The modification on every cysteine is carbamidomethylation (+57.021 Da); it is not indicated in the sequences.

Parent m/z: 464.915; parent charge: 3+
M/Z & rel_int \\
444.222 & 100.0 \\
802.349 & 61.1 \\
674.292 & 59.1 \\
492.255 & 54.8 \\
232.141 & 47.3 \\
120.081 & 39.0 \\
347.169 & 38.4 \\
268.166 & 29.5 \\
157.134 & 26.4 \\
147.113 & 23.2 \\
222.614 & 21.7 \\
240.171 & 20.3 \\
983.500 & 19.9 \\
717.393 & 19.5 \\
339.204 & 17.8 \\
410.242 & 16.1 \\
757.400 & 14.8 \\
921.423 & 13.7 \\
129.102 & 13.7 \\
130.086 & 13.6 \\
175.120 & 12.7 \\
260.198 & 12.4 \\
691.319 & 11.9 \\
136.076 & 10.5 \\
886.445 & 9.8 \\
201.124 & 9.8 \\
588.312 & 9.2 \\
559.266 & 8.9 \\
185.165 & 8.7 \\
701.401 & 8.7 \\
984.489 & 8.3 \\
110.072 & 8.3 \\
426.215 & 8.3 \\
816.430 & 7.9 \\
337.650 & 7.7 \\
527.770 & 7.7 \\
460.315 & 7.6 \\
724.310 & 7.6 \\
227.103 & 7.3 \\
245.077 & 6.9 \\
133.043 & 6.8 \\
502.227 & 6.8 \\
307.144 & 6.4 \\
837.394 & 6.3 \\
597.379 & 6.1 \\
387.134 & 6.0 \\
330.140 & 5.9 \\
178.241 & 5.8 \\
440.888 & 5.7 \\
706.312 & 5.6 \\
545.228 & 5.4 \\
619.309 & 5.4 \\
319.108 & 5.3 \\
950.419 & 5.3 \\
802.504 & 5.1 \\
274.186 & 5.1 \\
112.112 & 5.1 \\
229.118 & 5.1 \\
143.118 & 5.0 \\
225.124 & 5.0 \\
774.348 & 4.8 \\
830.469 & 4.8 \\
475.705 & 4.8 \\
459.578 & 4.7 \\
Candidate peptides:
* (+26)-LQAAPECHSLLK [highly likely]
Mods: an acetaldehyde adduct on the N-terminus
From protein: Probable arginine kinase F46H5.3 (F46H5.3, Q10454)
Organism: Caenorhabditis elegans
Observed mass: 1391.723 Da
Assigned peaks:
  110.07 imm(H)
  112.11 a(1)
  129.10 y(1)-H2O
  130.09 y(1)-NH3
  133.04 imm(C(cam))
  147.11 y(1)
  240.17 a(2)
  260.20 y(2)
  268.17 b(2)
  339.20 b(3)
  387.13 internal PEC
  410.24 b(4)
  460.32 y(4)
  492.26 y(8)++
  502.23 b(9)-NH3++
  527.77 y(9)++
  597.38 y(5)
  619.31 b(6)-NH3
  724.31 internal PECHSL
  757.40 y(6)
  886.45 y(7)
  983.50 y(8)

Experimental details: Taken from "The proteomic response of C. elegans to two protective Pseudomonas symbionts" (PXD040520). The sample material stems from Caenorhabditis elegans. The study asks how two protective Pseudomonas isolates from the natural C. elegans microbiota change the host proteome. Wild-type worms were raised on peptone-free medium plates with lawns of P. lurida MYb11, P. fluorescens MYb115 or the control E. coli OP50, and were harvested as young adults, with four biological replicates per diet. The sample: material: whole body; genotype: wild type; treatment: Escherichia coli OP50 (control); time: 12 h post L4 (young adult); medium: peptone-free medium plates. Digestion was done with trypsin. Peptides were fragmented with HCD and the spectra were recorded on Orbitrap Fusion Lumos.